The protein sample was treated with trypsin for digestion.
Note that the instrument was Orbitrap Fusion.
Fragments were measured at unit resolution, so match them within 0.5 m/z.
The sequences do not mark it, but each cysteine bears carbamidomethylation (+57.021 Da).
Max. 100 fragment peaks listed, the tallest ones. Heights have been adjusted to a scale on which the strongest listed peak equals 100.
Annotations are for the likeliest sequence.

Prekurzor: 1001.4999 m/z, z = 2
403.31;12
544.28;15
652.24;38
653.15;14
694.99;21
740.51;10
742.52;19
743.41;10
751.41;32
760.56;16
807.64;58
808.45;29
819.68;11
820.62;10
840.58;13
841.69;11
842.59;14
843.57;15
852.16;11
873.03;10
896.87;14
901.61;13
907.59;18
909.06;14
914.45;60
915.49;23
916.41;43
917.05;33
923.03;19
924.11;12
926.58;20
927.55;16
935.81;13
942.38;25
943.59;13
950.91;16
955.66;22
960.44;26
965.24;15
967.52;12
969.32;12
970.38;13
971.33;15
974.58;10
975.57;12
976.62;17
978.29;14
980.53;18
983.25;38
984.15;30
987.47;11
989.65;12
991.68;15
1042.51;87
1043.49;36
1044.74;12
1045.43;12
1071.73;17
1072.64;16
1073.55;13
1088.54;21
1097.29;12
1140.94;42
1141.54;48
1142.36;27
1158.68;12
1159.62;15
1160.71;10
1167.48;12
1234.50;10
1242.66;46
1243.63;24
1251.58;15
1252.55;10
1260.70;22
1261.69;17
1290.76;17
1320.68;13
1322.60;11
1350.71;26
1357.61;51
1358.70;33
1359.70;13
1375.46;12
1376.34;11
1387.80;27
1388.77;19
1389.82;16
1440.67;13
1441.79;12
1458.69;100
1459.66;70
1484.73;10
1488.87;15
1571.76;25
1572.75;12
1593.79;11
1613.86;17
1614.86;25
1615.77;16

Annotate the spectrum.
652.24 [y5+]; 751.41 [y6+ +V]; 914.45 [y7+ +Y]; 1042.51 [y8+ +Q]; 1141.54 [y9+ +V]; 1242.66 [y10+ +T]; 1357.61 [y11+ +D]; 1458.69 [y12+ +T]; 1571.76 [y13+ +I]; 916.41 [y15++ +PY]; 544.28 [b5+]; 960.44 [b9+]; 1088.54 [b10+ +Q]; 1251.58 [b11+ +Y]; 1350.71 [b12+ +V]; 1593.79 [b14+ +NE]; 1440.67 [y12-H2O+]; 403.31 [a4+]; 653.15 [y5+ iso1]; 915.49 [y7+ iso1]; 1043.49 [y8+ iso1]; 1142.36 [y9+ iso1]; 1243.63 [y10+ iso1]; 1252.55 [b11+ iso1]; 1358.70 [y11+ iso1]; 1441.79 [y12-H2O+ iso1]; 1459.66 [y12+ iso1]; 1572.75 [y13+ iso1]

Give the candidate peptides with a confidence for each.
LGPYITDTVQYVNEAYR
Confidence: very high, 99%
Other candidates: none close

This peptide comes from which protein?
Adenylosuccinate synthetase, chloroplastic (PURA, A0A8T2QQL3), residues 270 to 286.

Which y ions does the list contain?
y5, y6, y7, y8, y9, y10, y11, y12, y13 and y15.